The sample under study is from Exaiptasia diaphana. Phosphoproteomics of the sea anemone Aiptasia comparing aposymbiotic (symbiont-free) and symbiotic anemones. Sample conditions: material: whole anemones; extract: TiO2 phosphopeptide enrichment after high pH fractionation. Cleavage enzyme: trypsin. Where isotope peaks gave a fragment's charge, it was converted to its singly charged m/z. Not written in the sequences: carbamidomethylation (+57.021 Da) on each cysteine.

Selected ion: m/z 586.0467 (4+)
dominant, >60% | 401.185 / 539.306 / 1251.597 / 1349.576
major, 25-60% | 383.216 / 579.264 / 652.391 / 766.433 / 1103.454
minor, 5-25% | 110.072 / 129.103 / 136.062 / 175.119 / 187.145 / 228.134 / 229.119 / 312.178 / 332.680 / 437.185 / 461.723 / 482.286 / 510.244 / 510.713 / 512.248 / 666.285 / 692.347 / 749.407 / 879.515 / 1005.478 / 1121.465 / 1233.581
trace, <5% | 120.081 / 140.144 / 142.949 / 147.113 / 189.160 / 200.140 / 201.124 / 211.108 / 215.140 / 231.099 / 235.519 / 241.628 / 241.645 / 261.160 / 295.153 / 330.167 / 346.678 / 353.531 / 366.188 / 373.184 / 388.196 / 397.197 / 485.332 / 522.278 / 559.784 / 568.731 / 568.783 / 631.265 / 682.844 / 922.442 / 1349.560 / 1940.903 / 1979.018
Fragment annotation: 175.119 y1, 312.178 y2, 383.216 y3, 482.286 y4, 241.645 y4++, 539.306 y5, 652.391 y6, 766.433 y7, 879.515 y8, 373.184 b3, 510.244 b4, 510.713 b8++, 1121.465 b9, 1349.576 b11, 295.153 y2-NH3, 366.188 y3-NH3, 522.278 y5-NH3, 749.407 y7-NH3, 579.264 b5-H3PO4, 692.347 b6-H3PO4, 346.678 b6-H3PO4++, 437.185 b7-H2O++, 922.442 b8-H3PO4, 461.723 b8-H3PO4++, 1103.454 b9-H2O, 512.248 b9-H3PO4++, 1251.597 b11-H3PO4, 666.285 b11-H2O++, 682.844 b12-H3PO4++, 187.145 IT-CO internal, 200.140 LN-CO internal, 201.124 LD-CO internal, 215.140 IT internal, 228.134 LN internal, 229.119 LD internal, 231.099 TE internal, 330.167 TLD internal, 110.072 Imm-H
Peptide call: DRTHS(ph)ITETLDLLNLGVAHR [98%]
Modified residues: phosphorylation on S5 | Molecular formula: C96H162N31O35P | Calculated monoisotopic mass: 2340.1587 Da | Share of listed intensity explained: 78% | Backbone bonds with an ion: 13 of 19 | Protein match: Auxilin (A0A913YYP7) | Residues: 862-881 | Species: Exaiptasia diaphana | Observed mass: 2340.158 Da